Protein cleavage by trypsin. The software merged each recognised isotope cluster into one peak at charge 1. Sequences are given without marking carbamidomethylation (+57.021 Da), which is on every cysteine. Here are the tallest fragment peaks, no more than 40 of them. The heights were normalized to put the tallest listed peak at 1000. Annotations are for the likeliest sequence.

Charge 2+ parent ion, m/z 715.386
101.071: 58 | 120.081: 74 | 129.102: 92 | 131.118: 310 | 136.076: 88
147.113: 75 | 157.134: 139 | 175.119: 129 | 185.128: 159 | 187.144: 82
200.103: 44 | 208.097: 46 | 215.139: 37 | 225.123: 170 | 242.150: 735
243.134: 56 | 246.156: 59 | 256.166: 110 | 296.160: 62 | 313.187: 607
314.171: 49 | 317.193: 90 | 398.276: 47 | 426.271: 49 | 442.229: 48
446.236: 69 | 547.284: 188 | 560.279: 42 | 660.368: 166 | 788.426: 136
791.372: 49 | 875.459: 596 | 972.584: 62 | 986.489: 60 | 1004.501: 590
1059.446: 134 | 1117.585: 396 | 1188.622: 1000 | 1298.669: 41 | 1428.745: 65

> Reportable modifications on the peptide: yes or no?
None.

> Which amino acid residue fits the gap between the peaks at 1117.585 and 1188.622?
Observed difference: 71.037. Matching residue: alanine (A). Residue mass: 71.037.

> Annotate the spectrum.
ion	m/z
immonium Q	101.071
int AL-CO	157.134
y1	175.119
int AL	185.128
int LT-CO	187.144
int QA	200.103
int LT	215.139
b2-NH3	225.123
b2	242.150
int LE	243.134
y2	246.156
b3-NH3	296.160
b3	313.187
int ALE	314.171
y3	317.193
a4	398.276
b4	426.271
int QALE	442.229
y4	446.236
y5	547.284
y6	660.368
y7	788.426
y8	875.459
y9-H2O	986.489
y9	1004.501
y10	1117.585
y11	1188.622
y12-H2O	1298.669

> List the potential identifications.
LQALESQLTEAAR [near certain]